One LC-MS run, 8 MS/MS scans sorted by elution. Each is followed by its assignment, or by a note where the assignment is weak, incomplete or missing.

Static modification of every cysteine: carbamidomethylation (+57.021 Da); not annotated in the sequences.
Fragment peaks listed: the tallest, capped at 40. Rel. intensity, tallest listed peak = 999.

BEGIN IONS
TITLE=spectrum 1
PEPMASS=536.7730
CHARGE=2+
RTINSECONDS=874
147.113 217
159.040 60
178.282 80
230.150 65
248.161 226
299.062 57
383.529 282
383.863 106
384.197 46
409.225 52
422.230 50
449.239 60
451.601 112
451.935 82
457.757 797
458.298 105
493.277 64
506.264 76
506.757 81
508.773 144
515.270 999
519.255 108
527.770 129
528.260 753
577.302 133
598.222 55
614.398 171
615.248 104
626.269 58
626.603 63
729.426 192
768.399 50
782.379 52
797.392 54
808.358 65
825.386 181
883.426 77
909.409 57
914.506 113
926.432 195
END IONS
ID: (+43.01)-DGQDRPLTK (prob. 90%)
Marked peaks:
457.757  y8++
528.260  precursor-NH3++
248.161  y2
147.113  y1
926.432  b8
729.426  y6
825.386  b7
614.398  y5
527.770  precursor-H2O++
914.506  y8
458.298  y4
615.248  b5
230.150  y2-H2O
808.358  b7-NH3
449.239  y8-NH3++
159.040  b1
909.409  b8-NH3
598.222  b5-NH3
797.392  a7

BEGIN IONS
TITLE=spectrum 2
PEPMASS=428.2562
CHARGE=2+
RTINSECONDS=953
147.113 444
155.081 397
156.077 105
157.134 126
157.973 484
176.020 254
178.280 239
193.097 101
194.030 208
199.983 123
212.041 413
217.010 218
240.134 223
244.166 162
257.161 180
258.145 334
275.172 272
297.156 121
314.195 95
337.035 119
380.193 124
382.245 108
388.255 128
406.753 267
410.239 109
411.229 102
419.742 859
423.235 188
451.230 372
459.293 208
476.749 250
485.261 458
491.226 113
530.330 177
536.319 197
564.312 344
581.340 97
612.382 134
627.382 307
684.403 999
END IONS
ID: (+43.01)-KGPAAIQK (prob. 90%)
Marked peaks:
684.403  y7
419.742  precursor-NH3++
147.113  y1
155.081  int GP
451.230  b5-NH3
564.312  b6-NH3
258.145  y2-NH3
627.382  y6
275.172  y2
240.134  int PAA
459.293  y4
257.161  y2-H2O
530.330  y5
388.255  y3
380.193  b4-NH3
297.156  int GPAA
581.340  b6
314.195  y6++

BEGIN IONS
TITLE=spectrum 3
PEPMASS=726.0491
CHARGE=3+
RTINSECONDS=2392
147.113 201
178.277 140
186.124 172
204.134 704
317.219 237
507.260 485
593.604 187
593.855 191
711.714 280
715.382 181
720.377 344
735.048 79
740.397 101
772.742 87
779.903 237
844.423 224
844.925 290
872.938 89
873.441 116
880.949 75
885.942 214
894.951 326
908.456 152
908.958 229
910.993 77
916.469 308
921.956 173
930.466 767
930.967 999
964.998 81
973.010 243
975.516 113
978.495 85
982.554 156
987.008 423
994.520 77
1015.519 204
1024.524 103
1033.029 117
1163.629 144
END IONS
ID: (+43.01)-QLAERRTDIFGVEETAIGK (prob. 55%)
Marked peaks:
930.967  b16++ isotope
930.466  b16++
204.134  y2
507.260  b8++
987.008  b17++
720.377  precursor-NH3+++
894.951  b15++
844.925  b14++ isotope
317.219  y3
779.903  b13++
844.423  b14++
885.942  b15-H2O++
1015.519  b18++
147.113  y1
715.382  b12++
921.956  b16-NH3++
186.124  y2-H2O
1163.629  y11
978.495  b17-NH3++
994.520  y18-NH3++

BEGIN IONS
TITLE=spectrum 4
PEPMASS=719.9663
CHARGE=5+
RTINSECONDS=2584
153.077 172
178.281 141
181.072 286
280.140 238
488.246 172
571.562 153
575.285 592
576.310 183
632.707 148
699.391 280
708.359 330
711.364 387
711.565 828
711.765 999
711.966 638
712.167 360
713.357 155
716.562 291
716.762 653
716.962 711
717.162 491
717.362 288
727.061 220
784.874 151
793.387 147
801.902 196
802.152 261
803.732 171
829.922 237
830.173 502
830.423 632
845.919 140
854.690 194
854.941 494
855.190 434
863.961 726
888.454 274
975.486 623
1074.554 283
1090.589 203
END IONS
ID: (+43.01)-HVLEGHDRGVNWAAFHPTMPLIVSGADDRQVK (prob. 40%)
Marked peaks:
863.961  y16++
716.962  precursor-NH3^5 2nd isotope
716.762  precursor-NH3^5 isotope
975.486  y9
717.162  precursor-NH3^5 3rd isotope
716.562  precursor-NH3^5
181.072  b1
1074.554  y10
699.391  y13++
888.454  y8
280.140  b2
576.310  y16+++
153.077  a1
488.246  y9++
803.732  b21+++
784.874  b14-NH3++
793.387  b14++

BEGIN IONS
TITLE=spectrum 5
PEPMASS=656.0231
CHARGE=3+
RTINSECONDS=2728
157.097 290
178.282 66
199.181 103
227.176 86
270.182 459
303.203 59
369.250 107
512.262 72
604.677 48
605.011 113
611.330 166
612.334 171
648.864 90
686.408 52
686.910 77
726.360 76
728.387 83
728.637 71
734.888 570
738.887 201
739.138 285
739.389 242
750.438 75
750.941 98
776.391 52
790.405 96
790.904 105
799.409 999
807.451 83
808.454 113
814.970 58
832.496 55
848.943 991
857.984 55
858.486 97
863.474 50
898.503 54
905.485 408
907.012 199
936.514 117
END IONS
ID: (+43.01)-LLVEGDNLRAVMATHGVK (prob. 35%)
Marked peaks:
799.409  y15++
848.943  y16++
734.888  y14++
270.182  b2
905.485  y17++
157.097  b1
369.250  b3
790.904  y15-H2O++ isotope
790.405  y15-H2O++
648.864  y12++
726.360  y7-NH3
303.203  y3

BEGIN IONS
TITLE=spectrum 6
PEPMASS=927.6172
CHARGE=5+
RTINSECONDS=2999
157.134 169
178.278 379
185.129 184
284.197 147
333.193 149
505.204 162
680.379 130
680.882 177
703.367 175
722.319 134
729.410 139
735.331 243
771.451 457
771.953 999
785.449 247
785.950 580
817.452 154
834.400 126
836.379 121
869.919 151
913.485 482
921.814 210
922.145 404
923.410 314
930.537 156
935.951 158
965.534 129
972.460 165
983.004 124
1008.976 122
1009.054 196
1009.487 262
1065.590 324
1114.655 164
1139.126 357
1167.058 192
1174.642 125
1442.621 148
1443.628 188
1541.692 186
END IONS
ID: ALVLDCHYPEDEVGQEDEAESDIFSIREVSFQ(+0.98)STGESEWK picked at isotope +2 (prob. 85%)
Marked peaks:
923.410  y8
1009.487  y17++
735.331  y6
1167.058  y20++
1443.628  b12 isotope
1541.692  b13
185.129  b2
157.134  a2
972.460  b8
935.951  y16++
333.193  y2
1442.621  b12
284.197  b3
836.379  y7

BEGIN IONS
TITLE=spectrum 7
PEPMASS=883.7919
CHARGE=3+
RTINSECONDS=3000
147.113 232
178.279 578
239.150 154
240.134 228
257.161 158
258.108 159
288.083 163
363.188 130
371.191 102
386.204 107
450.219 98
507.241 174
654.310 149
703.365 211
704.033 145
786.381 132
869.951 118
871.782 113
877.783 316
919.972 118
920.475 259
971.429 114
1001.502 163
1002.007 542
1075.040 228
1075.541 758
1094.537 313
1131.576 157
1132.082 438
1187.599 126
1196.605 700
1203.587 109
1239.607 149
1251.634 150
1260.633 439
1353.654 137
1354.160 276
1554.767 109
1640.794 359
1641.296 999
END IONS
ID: KQEIFYTAIVNRTIAN(+0.98)MFGSSEK picked at isotope +1 (prob. 40%) or KQEIFYTAIVNRTIANMFGSSEK picked at isotope +2 (prob. 40%) or KQEIFYTAIVN(+0.98)RTIANMFGSSEK picked at isotope +1 (prob. 10%)
A deamidated peptide is hard to tell from a heavier isotope of the unmodified one.
Marked peaks under the best match:
1075.541  y19++
1196.605  y21++
1002.007  y18++
1260.633  y22++
1132.082  y20++
877.783  precursor-NH3+++
920.475  y17++
147.113  y1
240.134  b2-NH3
507.241  y5
258.108  int QE
257.161  b2
239.150  b2-H2O
1251.634  b22++
654.310  y6
363.188  y3
1187.599  y21-H2O++
869.951  y16++
971.429  y9
1554.767  y14
386.204  b3
371.191  int QEI
450.219  y4

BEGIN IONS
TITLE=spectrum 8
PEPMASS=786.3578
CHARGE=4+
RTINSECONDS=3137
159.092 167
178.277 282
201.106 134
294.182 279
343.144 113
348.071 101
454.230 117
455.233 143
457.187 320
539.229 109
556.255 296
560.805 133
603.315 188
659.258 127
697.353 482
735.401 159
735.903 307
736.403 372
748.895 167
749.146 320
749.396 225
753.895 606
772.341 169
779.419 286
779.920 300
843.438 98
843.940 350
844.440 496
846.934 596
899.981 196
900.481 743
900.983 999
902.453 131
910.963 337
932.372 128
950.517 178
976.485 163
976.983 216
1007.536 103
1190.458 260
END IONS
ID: GHWDYLCEEMQWLSADFAQERRWK picked at isotope +1 (prob. 90%)
Marked peaks:
753.895  y12++
846.934  y13++
697.353  y11++
910.963  y14++
1190.458  b9
976.983  y15++ isotope
772.341  b6
159.092  W immonium
976.485  y15++
560.805  y8++
902.453  y14-NH3++
932.372  b7
659.258  b5

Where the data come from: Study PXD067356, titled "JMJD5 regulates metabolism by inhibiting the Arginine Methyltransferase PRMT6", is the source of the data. Species listed for the study: Homo sapiens and Mus musculus. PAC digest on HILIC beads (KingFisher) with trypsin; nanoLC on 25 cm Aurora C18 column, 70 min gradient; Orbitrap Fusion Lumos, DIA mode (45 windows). Recorded for this sample: genotype: JMJD5 catalytically dead mutant. The digestion used trypsin. Precursors were fragmented using HCD; instrument: Orbitrap Fusion Lumos.